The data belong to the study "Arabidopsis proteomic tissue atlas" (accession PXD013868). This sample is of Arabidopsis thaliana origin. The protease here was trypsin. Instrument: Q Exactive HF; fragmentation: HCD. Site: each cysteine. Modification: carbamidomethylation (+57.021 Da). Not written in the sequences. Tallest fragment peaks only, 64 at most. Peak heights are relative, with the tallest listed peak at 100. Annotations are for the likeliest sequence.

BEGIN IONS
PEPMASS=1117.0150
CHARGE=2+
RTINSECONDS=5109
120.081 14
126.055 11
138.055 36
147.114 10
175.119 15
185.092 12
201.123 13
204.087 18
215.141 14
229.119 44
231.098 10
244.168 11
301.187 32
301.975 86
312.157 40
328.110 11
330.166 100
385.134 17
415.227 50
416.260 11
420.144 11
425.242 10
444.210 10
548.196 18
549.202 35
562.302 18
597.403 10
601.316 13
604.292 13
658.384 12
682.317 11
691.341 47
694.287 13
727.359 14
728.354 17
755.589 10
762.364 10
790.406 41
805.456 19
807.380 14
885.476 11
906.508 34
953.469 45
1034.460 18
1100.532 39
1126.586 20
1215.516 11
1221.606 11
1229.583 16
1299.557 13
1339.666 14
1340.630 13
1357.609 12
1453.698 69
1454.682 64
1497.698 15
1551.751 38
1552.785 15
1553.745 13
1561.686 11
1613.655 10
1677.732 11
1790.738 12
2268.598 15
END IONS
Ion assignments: 120.081 imm. F, 147.114 y1, 201.123 a2, 229.119 b2, 244.168 y2, 301.187 y3, 312.157 b3-H2O, 330.166 b3, 415.227 y4, 425.242 b4-H2O, 444.210 int TIND, 562.302 y5, 691.341 y6, 790.406 y7, 953.469 y8, 1100.532 y9, 1229.583 y10, 1340.630 y11-NH3, 1497.698 y13-CH4SO, 1561.686 y13, 1790.738 y15
First choice: VETINDGM(+15.99)QEFYVEFNGPK 99%
Mods: oxidation on M8; Molecular formula: C99H145N23O34S; Monoisotopic mass: 2232.0045 Da; Explained intensity: 41%; Bond coverage: 14 of 18; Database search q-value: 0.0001; Precursor neutral mass: 2232.015 Da; Order taken from the database: V1-E2, N5-D6, G7-Q9